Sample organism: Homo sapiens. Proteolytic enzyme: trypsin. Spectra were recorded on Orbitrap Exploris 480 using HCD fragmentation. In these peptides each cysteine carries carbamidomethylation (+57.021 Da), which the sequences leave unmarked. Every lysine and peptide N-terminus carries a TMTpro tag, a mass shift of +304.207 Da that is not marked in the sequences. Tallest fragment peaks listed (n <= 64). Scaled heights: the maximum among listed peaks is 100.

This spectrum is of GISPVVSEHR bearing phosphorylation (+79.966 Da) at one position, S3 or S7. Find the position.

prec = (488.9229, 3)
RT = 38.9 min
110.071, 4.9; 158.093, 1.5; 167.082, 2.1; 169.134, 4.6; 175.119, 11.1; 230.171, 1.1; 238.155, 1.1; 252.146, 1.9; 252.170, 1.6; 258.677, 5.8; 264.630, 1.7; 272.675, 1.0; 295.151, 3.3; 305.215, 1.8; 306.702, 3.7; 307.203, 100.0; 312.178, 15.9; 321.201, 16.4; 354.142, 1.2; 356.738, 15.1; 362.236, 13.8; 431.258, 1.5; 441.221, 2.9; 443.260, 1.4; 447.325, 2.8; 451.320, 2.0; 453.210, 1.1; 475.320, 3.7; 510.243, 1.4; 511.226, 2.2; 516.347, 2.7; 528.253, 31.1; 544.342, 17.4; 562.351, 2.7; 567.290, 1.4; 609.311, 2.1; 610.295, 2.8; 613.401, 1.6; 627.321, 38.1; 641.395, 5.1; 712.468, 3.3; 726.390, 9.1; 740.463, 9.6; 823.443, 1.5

Site = S3; peptide = GIS[+79.9663]PVVSEHR. The observation of y4 at 528.253, y5 at 627.321 and y6 at 726.390 is consistent with S3 and inconsistent with S7.

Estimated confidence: 99%
Identified fragments: 110.071 [imm. H] | 158.093 [y1-17] | 175.119 [y1] | 264.630 [y4^2+] | 295.151 [y2-17] | 305.215 [tag ion] | 312.178 [y2] | 354.142 [internal-SEH] | 362.236 [b1] | 441.221 [y3] | 447.325 [a2] | 453.210 [internal-VSEH] | 475.320 [b2] | 510.243 [y4-18] | 511.226 [y4-17] | 528.253 [y4] | 544.342 [b3-98] | 609.311 [y5-18] | 610.295 [y5-17] | 627.321 [y5] | 641.395 [b4-98] | 726.390 [y6] | 740.463 [b5-98] | 823.443 [y7]